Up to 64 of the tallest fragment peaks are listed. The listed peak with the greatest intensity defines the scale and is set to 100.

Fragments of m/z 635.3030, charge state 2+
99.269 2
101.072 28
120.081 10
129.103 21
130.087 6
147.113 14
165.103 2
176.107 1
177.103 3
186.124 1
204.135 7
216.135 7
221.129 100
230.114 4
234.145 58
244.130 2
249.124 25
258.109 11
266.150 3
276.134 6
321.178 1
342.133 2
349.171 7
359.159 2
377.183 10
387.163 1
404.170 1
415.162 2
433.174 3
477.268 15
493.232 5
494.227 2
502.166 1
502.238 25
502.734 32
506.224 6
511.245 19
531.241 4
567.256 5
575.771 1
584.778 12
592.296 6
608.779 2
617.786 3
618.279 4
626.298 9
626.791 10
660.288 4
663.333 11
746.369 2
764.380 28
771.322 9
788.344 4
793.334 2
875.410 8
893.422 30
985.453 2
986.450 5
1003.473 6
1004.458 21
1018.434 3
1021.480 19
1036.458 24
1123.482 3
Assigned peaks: 147.113 [y1 +K] | 234.145 [y2 +S] | 349.171 [y3 +D] | 477.268 [y4 +K] | 592.296 [y5 +D] | 663.333 [y6 +A] | 764.380 [y7 +T] | 893.422 [y8 +E] | 1021.480 [y9 +Q] | 511.245 [y9++] | 584.778 [y10++ +F] | 249.124 [b2 +TF] | 377.183 [b3 +Q] | 506.224 [b4 +E] | 793.334 [b7 +TAD] | 1036.458 [b9 +KD] | 1123.482 [b10 +S] | 129.103 [y1-H2O] | 130.087 [y1-NH3] | 216.135 [y2-H2O] | 746.369 [y7-H2O] | 875.410 [y8-H2O] | 1003.473 [y9-H2O] | 1004.458 [y9-NH3] | 502.238 [y9-H2O++] | 502.734 [y9-NH3++] | 575.771 [y10-H2O++] | 221.129 [a2] | 626.298 [parent-H2O++] | 626.791 [parent-NH3++] | 230.114 [int(QE-CO)] | 244.130 [int(DK)] | 258.109 [int(QE)] | 276.134 [int(FQ)] | 359.159 [int(QET)] | 101.072 [immonium Q] | 120.081 [immonium F]
What it could be:
1. TFQETADKDSK (confident)
Molecular formula: C53H84N14O22
Error: +2.4 ppm
Intensity explained: 88%
Taxon: Mus musculus
Precursor neutral mass: 1268.591 Da
Order not shown by the fragments: none

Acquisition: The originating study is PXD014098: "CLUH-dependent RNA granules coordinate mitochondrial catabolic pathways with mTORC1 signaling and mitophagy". Taxon: Mus musculus. The study asks how the mRNA-binding protein CLUH organises mitochondrial metabolism in liver cells in response to nutrients. Label-free proteomics compared primary hepatocytes from liver-specific Cluh knockout mice and wild-type littermates, under basal glucose-rich medium and after 2 h of HBSS starvation. Sample details: material: primary hepatocytes; genotype: liver-specific Cluh knockout. Proteolysis: trypsin. Setup: Q Exactive, HCD.